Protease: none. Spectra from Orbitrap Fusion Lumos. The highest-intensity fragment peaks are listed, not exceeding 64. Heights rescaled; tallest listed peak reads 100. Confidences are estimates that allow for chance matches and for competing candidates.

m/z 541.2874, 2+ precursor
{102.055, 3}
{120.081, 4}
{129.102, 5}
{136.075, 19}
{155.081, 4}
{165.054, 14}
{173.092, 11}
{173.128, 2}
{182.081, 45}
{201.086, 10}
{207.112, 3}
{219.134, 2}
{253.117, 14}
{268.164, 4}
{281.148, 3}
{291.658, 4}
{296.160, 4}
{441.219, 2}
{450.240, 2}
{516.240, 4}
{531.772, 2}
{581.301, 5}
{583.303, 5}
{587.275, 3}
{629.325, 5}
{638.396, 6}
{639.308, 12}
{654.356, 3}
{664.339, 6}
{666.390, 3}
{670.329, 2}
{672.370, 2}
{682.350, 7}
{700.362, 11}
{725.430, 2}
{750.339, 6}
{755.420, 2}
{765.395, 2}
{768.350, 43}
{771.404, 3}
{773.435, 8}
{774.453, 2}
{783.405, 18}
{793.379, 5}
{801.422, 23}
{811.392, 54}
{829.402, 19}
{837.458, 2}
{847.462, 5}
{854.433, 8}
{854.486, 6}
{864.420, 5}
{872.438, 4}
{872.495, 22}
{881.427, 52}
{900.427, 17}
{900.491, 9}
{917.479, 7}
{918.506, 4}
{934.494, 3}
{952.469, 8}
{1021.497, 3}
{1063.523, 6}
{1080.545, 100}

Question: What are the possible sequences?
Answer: FSHKTSLVY
Confidence: high

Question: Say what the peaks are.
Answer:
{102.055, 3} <n/a>
{120.081, 4} <imm. F>
{129.102, 5} <n/a>
{136.075, 19} <imm. Y>
{155.081, 4} <n/a>
{165.054, 14} <n/a>
{173.092, 11} <n/a>
{173.128, 2} <n/a>
{182.081, 45} <y1>
{201.086, 10} <n/a>
{207.112, 3} <a2>
{219.134, 2} <n/a>
{253.117, 14} <n/a>
{268.164, 4} <n/a>
{281.148, 3} <y2>
{291.658, 4} <n/a>
{296.160, 4} <n/a>
{441.219, 2} <n/a>
{450.240, 2} <n/a>
{516.240, 4} <n/a>
{531.772, 2} <n/a>
{581.301, 5} <n/a>
{583.303, 5} <n/a>
{587.275, 3} <n/a>
{629.325, 5} <n/a>
{638.396, 6} <n/a>
{639.308, 12} <n/a>
{654.356, 3} <n/a>
{664.339, 6} <n/a>
{666.390, 3} <n/a>
{670.329, 2} <b6-H2O>
{672.370, 2} <n/a>
{682.350, 7} <n/a>
{700.362, 11} <n/a>
{725.430, 2} <n/a>
{750.339, 6} <n/a>
{755.420, 2} <n/a>
{765.395, 2} <n/a>
{768.350, 43} <n/a>
{771.404, 3} <n/a>
{773.435, 8} <n/a>
{774.453, 2} <n/a>
{783.405, 18} <b7-H2O>
{793.379, 5} <n/a>
{801.422, 23} <b7>
{811.392, 54} <n/a>
{829.402, 19} <n/a>
{837.458, 2} <n/a>
{847.462, 5} <y7>
{854.433, 8} <n/a>
{854.486, 6} <n/a>
{864.420, 5} <n/a>
{872.438, 4} <n/a>
{872.495, 22} <a8>
{881.427, 52} <n/a>
{900.427, 17} <n/a>
{900.491, 9} <b8>
{917.479, 7} <n/a>
{918.506, 4} <n/a>
{934.494, 3} <y8>
{952.469, 8} <n/a>
{1021.497, 3} <n/a>
{1063.523, 6} <n/a>
{1080.545, 100} <n/a>

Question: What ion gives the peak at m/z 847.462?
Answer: Assignment for m/z 847.462: y7, i.e. the last 7 residues (HKTSLVY), charge 1+.

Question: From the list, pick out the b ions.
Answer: b7 and b8.